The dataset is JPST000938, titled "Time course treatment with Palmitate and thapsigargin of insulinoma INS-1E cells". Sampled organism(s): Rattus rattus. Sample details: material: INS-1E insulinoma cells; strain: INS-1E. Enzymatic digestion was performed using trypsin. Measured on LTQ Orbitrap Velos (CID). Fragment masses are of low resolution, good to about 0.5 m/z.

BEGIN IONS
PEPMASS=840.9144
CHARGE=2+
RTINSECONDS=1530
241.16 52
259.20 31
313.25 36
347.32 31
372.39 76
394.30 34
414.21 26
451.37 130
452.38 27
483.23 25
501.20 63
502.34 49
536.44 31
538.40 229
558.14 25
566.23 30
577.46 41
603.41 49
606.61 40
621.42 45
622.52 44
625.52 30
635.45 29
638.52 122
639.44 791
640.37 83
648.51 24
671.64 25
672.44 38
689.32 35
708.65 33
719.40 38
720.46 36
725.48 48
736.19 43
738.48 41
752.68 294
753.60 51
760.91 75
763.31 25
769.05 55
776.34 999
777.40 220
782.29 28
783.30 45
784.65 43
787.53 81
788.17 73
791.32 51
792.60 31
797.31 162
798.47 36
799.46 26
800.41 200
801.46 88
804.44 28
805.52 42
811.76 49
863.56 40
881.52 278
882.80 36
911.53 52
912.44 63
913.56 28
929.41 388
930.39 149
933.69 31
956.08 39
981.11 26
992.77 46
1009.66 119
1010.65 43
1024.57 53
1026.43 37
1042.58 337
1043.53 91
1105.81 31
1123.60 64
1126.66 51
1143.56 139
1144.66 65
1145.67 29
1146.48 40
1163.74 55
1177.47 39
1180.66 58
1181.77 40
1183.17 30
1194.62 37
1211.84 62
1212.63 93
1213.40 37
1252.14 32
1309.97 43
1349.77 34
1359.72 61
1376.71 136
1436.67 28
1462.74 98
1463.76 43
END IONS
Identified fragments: 451.37 = y1, 538.40 = y2, 639.44 = y3, 752.68 = y4, 881.52 = y5, 1009.66 = y6, 1123.60 = y7, 1180.66 = y8, 501.20 = b4, 672.44 = b6, 800.41 = b7, 929.41 = b8, 1042.58 = b9, 1143.56 = b10, 621.42 = y3-H2O, 863.56 = y5-H2O, 1163.74 = y8-NH3, 483.23 = b4-H2O, 782.29 = b7-H2O, 783.30 = b7-NH3, 912.44 = b8-NH3, 1024.57 = b9-H2O, 1212.63 = b11-H2O, 452.38 = y1 isotope, 640.37 = y3 isotope, 753.60 = y4 isotope, 801.46 = b7 isotope, 913.56 = b8-NH3 isotope, 930.39 = b8 isotope, 1010.65 = y6 isotope, 1043.53 = b9 isotope, 1144.66 = b10 isotope, 1181.77 = y8 isotope
Likeliest peptide: [Acetyl]-AEEEGNQEITSK[iTRAQ8plex]
Conf.: 0.99
Error: -0.9 ppm
Share of listed intensity explained: 50%
Bonds covered: 8 of 11
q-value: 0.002
Protein: Swi5-dependent recombination DNA repair protein 1 homolog (rCG_57555, A6JHR1)
Protein positions: 2-13